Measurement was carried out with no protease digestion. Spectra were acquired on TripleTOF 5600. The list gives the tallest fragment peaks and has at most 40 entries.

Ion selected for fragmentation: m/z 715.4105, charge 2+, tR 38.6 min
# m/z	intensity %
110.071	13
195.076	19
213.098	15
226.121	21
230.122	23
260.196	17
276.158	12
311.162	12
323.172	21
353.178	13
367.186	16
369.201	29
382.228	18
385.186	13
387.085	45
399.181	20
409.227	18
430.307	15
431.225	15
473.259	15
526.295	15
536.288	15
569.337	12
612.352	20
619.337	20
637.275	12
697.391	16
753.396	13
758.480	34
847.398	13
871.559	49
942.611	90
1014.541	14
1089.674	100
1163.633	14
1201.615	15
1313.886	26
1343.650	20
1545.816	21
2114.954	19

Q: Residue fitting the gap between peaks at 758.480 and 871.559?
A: That is a gap of 113.079, so it matches leucine or isoleucine (L/I) (residue mass 113.084).

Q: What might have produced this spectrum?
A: DPQFALTNIAVLK - 99%

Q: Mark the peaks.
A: y10 1089.674 | y9 942.611 | y8 871.559 | y7 758.480 | b2-H2O 195.076 | y2 260.196 | y4 430.307

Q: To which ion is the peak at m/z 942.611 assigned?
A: Identity of m/z 942.611: y9 - the last 9 residues (ALTNIAVLK), charge 1+.

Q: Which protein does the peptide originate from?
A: HLA class II histocompatibility antigen, DQ alpha 1 chain (HLA-DQA1, P01909), residues 80 to 92.

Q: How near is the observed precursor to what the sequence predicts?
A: The calculated m/z comes out at 715.4061, for an error of +6.1 ppm.